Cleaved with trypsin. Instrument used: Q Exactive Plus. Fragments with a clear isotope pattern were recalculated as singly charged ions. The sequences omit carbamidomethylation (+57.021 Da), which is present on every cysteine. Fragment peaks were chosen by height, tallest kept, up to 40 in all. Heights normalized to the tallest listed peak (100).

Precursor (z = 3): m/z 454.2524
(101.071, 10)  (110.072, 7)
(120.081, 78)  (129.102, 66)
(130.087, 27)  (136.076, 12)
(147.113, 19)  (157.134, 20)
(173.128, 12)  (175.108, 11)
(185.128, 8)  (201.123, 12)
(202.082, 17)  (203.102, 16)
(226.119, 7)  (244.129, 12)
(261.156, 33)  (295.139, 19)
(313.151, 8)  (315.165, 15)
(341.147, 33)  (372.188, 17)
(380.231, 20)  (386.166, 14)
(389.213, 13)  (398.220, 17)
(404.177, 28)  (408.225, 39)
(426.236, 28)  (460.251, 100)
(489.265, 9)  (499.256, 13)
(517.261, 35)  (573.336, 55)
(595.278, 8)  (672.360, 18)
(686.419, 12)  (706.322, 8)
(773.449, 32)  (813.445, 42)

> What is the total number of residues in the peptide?
Peptide length = 13 residues.

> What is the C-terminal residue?
Lysine [K].

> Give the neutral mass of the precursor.
M = (m/z − 1.00728) × 3 = 1359.735 Da.

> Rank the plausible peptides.
TTSNIASLIAQNK, probability 99%

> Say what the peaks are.
460.251 (y4), 129.102 (y1-H2O), 573.336 (y5), 517.261 (b5), 261.156 (y2), 773.449 (y7), 404.177 (b4), 130.087 (y1-NH3), 157.134 (int. IA-CO), 147.113 (y1), 372.188 (y3-NH3), 202.082 (int. SN), 203.102 (b2), 315.165 (int. SNI), 386.166 (b4-H2O), 389.213 (y3), 499.256 (b5-H2O), 201.123 (int. SL), 244.129 (y2-NH3), 173.128 (int. SL-CO), 686.419 (y6), 175.108 (a2), 101.071 (imm Q), 489.265 (a5), 185.128 (int. IA)

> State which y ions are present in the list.
y1, y2, y3, y4, y5, y6 and y7.

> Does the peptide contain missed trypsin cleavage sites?
Missed cleavages: none.

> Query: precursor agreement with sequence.
The error is -0.3 ppm, given a calculated m/z of 454.2525.

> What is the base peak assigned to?
It is y4 at m/z 460.251: the last 4 residues (AQNK), charge 1+.